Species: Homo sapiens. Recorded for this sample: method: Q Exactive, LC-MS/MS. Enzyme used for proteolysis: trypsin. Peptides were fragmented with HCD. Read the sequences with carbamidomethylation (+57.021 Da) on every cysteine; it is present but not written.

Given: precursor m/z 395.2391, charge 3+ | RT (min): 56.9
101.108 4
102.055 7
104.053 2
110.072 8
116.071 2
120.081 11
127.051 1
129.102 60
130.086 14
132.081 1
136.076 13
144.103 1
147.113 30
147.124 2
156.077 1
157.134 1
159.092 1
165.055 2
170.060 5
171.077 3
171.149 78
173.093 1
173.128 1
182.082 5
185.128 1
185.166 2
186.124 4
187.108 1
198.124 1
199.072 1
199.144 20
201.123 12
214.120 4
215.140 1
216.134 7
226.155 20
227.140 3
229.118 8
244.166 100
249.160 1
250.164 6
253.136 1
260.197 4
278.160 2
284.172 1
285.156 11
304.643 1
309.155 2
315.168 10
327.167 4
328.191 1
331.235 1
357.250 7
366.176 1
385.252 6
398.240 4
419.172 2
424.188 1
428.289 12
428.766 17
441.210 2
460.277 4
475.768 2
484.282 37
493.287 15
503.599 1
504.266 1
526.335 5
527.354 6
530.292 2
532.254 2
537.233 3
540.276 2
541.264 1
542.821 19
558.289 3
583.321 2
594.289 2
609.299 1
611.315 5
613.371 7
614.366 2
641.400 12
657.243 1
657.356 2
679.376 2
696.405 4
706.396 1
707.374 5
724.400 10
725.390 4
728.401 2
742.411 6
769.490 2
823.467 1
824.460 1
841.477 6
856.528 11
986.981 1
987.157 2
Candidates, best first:
* VVESKNVALPK, 99%
Calculated monoisotopic mass: 1182.6972 Da; Precursor error: -1.5 ppm; Matched intensity: 73%; Bonds covered: 10 of 10; Organism: Homo sapiens; Stretches of unproven order: none
Assignments: 147.113 -> y_1, 244.166 -> y_2, 357.250 -> y_3, 428.289 -> y_4, 527.354 -> y_5, 641.400 -> y_6, 769.490 -> y_7, 385.252 -> y_7^2, 856.528 -> y_8, 428.766 -> y_8^2, 493.287 -> y_9^2, 542.821 -> y_10^2, 199.144 -> b_2, 328.191 -> b_3, 657.356 -> b_6, 129.102 -> y_1-H2O, 130.086 -> y_1-NH3, 226.155 -> y_2-H2O, 227.140 -> y_2-NH3, 484.282 -> y_9-H2O^2, 171.149 -> a_2, 157.134 -> internal AL-CO, 185.128 -> internal AL, 186.124 -> internal NV-CO, 198.124 -> internal SK-H2O, 201.123 -> internal VE-CO, 214.120 -> internal NV, 216.134 -> internal SK, 229.118 -> internal VE, 285.156 -> internal NVA, 398.240 -> internal NVAL, 101.108 -> K immonium, 102.055 -> E immonium